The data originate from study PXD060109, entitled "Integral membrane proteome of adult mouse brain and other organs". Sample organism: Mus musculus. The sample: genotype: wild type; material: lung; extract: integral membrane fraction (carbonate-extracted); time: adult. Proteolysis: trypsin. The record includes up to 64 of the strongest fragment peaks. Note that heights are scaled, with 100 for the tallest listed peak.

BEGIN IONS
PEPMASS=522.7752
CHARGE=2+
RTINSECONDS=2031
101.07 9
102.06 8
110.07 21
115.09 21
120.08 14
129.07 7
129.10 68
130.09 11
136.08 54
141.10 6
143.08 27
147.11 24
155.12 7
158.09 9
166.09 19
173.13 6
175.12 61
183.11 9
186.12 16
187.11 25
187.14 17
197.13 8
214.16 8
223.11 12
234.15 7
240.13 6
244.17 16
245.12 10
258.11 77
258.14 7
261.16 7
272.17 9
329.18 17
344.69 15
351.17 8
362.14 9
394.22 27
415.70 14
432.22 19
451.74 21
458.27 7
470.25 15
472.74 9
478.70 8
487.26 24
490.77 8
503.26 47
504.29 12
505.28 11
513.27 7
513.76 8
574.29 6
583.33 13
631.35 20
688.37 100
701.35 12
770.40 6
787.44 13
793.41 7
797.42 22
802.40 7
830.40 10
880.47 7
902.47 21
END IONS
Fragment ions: 175.12 = y1 +R | 432.22 = y4 +GAE | 503.26 = y5 +A | 631.35 = y6 +K | 688.37 = y7 +G | 344.69 = y7 2+ | 787.44 = y8 +V | 394.22 = y8 2+ | 902.47 = y9 +D | 451.74 = y9 2+ | 487.26 = y10 2+ +A | 143.08 = b2 +AA | 258.11 = b3 +D | 158.09 = y1-NH3 | 115.09 = a2 | 513.76 = parent-H2O 2+ | 101.07 = internal AG-CO | 129.07 = internal AG | 186.12 = internal GK | 102.06 = Imm-E
Possible identities:
1. AADVGKAGAER | 99%
Molecular formula: C42H73N15O16; Calculated monoisotopic mass: 1043.5360 Da; Explained intensity: 48%; Backbone bonds with an ion: 8 of 10; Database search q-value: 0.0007; Taxon: Mus musculus; Residues whose order the peaks leave open: G8-E10